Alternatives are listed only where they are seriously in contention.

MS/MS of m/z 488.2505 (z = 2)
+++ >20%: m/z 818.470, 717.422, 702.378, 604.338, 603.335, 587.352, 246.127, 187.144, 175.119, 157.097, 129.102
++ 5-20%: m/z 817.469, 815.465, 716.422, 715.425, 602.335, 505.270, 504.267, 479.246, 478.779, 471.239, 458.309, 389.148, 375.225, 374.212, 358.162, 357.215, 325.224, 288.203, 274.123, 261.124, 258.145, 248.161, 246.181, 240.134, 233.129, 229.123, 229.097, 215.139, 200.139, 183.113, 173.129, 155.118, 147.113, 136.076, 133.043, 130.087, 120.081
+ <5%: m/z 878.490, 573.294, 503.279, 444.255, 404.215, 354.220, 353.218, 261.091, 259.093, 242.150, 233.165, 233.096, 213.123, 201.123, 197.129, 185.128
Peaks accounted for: 175.119 y1; 288.203 y2; 458.309 y4; 587.352 y5; 702.378 y6; 815.465 y7; 274.123 b2; 389.148 b3; 133.043 a1; 246.127 a2; 479.246 precursor-H2O++; 358.162 internal LDE
ID: C(+57.02)LDEGIIR
ID confidence: 99%
Other contenders: none in contention
Precursor error: +1.0 ppm
Bond coverage: 6 of 7
Protein match: Fatty acid oxidation complex subunit alpha (fadJ, Q9KT58)
Residues: 634-641
Observed mass: 974.486 Da
Stretches of unproven order: G5-I6
Probably co-isolated: GVTLVEEVK (2+), giving 147.113 y1; 157.097 b2; 246.181 y2; 258.145 b3; 375.225 y3; 504.267 y4; 603.335 y5; 716.422 y6; 817.469 y7

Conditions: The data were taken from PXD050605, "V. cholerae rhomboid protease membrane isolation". The origin of the sample is Vibrio cholerae O1 biovar El Tor str. N16961. Conditions of this sample: strain: N16961; material: membrane fraction; fraction: gel band 10. The protease here was trypsin. The measurements were made on Orbitrap Fusion Lumos.